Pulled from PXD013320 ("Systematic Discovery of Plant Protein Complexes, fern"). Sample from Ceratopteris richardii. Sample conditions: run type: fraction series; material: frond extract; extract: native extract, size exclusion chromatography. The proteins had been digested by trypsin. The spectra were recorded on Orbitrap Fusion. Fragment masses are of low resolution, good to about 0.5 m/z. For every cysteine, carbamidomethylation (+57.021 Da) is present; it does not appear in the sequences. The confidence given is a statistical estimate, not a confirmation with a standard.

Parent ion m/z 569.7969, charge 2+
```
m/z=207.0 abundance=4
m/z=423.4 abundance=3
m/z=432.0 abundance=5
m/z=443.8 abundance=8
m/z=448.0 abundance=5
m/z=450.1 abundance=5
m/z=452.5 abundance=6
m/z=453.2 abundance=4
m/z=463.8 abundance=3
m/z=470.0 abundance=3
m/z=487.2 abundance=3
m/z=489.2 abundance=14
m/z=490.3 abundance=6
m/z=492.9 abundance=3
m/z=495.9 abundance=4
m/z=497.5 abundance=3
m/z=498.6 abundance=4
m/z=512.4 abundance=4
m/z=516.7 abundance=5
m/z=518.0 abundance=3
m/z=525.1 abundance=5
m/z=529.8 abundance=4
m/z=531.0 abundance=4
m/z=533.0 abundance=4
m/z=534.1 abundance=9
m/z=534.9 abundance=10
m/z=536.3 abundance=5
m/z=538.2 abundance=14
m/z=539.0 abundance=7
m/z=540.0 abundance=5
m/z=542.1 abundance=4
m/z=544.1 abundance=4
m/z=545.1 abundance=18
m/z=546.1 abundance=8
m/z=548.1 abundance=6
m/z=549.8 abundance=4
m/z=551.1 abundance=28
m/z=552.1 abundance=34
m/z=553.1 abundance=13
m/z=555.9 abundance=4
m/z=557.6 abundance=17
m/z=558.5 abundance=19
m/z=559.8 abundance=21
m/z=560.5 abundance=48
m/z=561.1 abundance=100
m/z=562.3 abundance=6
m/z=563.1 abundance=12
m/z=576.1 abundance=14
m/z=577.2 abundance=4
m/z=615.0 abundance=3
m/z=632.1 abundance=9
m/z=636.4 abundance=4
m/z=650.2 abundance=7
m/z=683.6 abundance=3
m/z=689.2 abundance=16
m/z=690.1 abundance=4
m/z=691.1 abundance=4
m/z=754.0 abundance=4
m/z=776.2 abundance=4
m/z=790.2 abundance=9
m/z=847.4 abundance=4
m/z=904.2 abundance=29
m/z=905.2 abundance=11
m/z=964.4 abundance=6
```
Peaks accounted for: 489.2 y5, 576.1 y6 +S, 689.2 y7 +L, 790.2 y8 +T, 904.2 y10 +GG, 534.1 y11²⁺ +Y, 450.1 b5, 563.1 b6 +L, 650.2 b7 +S, 964.4 b11, 545.1 b6-H2O, 632.1 b7-H2O, 776.2 b9-H2O, 207.0 a2, 561.1 p-H2O²⁺, 490.3 y5+i, 546.1 b6-H2O+i, 577.2 y6+i, 690.1 y7+i, 905.2 y10+i
Likeliest peptide: AYGGTLSGSAVR, probability 99%
Formula: C48H79N15O17; Theoretical neutral mass: 1137.5778 Da; Bonds covered: 7 of 11; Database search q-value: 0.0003; Species: Ceratopteris richardii